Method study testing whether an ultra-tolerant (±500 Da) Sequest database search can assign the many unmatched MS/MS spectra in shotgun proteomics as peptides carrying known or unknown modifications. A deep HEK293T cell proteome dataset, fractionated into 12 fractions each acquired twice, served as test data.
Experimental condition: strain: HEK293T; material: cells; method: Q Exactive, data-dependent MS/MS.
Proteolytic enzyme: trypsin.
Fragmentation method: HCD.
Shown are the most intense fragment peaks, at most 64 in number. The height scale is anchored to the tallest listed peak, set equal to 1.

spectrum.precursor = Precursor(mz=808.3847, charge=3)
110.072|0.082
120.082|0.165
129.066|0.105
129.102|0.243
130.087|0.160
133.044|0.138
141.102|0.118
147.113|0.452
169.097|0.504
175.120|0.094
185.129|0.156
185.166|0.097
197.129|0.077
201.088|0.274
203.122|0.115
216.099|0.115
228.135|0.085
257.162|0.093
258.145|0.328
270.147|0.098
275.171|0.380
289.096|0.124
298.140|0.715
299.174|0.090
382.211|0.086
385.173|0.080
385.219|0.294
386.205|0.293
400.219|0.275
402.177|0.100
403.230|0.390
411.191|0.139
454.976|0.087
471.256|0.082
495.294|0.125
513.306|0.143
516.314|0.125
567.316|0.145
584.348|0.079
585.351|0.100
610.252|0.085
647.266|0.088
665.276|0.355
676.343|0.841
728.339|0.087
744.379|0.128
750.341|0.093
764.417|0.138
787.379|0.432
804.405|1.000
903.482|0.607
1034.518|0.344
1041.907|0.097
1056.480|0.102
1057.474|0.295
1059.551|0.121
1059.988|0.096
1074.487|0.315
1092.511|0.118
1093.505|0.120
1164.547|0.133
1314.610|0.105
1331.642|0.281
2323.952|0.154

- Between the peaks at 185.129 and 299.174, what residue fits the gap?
  The residue mass of asparagine (N) is 114.043, which matches the gap of 114.045.

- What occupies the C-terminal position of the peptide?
  Residue: lysine (K).

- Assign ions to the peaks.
  147.113 = y1 +K; 275.171 = y2 +Q; 403.230 = y3 +Q; 516.314 = y4 +L; 676.343 = y5 +C[Carbamidomethyl]; 804.405 = y6 +Q; 903.482 = y7 +V; 1034.518 = y8 +M; 1331.642 = y11 +PAE; 185.129 = b2 +IA; 299.174 = b3 +N; 400.219 = b4 +T; 513.306 = b5 +L; 584.348 = b6 +A; 744.379 = b7 +C[Carbamidomethyl]; 1092.511 = b11; 129.102 = y1-H2O; 130.087 = y1-NH3; 257.162 = y2-H2O; 258.145 = y2-NH3; 385.219 = y3-H2O; 386.205 = y3-NH3; 787.379 = y6-NH3; 1314.610 = y11-NH3; 382.211 = b4-H2O; 495.294 = b5-H2O; 567.316 = b6-NH3; 1074.487 = b11-H2O; 141.102 = internal-PA-CO; 169.097 = internal-PA; 201.088 = internal-AE; 216.099 = internal-NT; 228.135 = internal-VQ; 289.096 = internal-QC[Carbamidomethyl]; 298.140 = internal-PAE; 385.173 = internal-SPAE; 133.044 = C(cam) immonium; 1093.505 = b11 isotope

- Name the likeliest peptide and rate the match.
  IANTLAC[Carbamidomethyl]SSSSPAEMVQC[Carbamidomethyl]LQQK
Confidence in the match: secure

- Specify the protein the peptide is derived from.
  Carboxylesterase 3 (CES3, Q6UWW8), residues 275 to 296.

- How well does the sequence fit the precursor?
  The calculated m/z equals 808.3836; accordingly, the error equals +1.3 ppm.

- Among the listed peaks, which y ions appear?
  y1, y2, y3, y4, y5, y6, y7, y8 and y11.